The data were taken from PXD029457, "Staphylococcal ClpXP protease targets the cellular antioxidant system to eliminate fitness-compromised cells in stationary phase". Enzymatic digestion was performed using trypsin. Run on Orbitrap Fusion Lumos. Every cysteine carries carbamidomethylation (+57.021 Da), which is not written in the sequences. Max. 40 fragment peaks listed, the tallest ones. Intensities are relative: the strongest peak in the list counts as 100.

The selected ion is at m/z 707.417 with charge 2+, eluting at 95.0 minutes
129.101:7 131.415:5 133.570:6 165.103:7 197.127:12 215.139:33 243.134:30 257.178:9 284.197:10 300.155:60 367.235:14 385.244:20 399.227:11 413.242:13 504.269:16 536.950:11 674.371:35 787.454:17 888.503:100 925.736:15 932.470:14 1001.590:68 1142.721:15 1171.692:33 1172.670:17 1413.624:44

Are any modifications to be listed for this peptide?
Yes. Mods: acetylation on K8.

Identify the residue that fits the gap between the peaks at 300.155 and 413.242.
A gap of 113.087 fits leucine or isoleucine (L/I), residue mass 113.084.

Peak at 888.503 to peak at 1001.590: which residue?
A difference of 113.087 is observed; it matches leucine or isoleucine (L/I), residue mass 113.084.

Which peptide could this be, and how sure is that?
LEGLITIK[Acetyl]DIEK (0.90)

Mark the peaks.
504.27: y(4), 674.37: y(5), 787.45: y(6), 888.50: y(7), 1001.59: y(8), 1171.69: y(10), 243.13: b(2), 300.16: b(3), 413.24: b(4), 129.10: y(1)-18, 215.14: a(2), 385.24: a(4), 284.20: internal-IK[Acetyl], 399.23: internal-IK[Acetyl]D

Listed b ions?
b2, b3 and b4.

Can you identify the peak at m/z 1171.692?
m/z 1171.692 = y(10); the last 10 residues (GLITIKDIEK), charge 1+.